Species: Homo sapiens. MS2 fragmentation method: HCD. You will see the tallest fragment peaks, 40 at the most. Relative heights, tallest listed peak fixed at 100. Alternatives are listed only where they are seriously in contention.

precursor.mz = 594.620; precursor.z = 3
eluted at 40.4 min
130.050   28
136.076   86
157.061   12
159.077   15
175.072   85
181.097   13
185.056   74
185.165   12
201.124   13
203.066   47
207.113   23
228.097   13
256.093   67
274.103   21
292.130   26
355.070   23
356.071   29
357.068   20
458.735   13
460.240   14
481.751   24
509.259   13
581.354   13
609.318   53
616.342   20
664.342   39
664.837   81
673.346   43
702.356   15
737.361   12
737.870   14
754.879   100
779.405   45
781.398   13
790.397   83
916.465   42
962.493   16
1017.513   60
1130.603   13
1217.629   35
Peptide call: DSAYQSITHYRPVSAS, probability 99%
Modified residues: none
Formula: C77H116N22O27
Share of listed intensity explained: 80%
Protein match: Emerin (EMD, P50402)
Position in protein: 158-173
Protein's organism: Homo sapiens
Labelled peaks: [(136.076, "imm. Y"), (159.077, "y2-H2O+"), (175.072, "a2+"), (185.056, "b2-H2O+"), (201.124, "int. SI"), (203.066, "b2+"), (256.093, "b3-H2O+"), (274.103, "b3+"), (292.130, "int. YQ"), (458.735, "y8++"), (460.240, "y5+"), (509.259, "y9++"), (609.318, "y11++"), (616.342, "y6+"), (664.342, "y12-H2O++"), (664.837, "y12-NH3++"), (673.346, "y12++"), (754.879, "y13++"), (779.405, "y7+"), (781.398, "y14-H2O++"), (790.397, "y14++"), (916.465, "y8+"), (1017.513, "y9+"), (1130.603, "y10+"), (1217.629, "y11+")]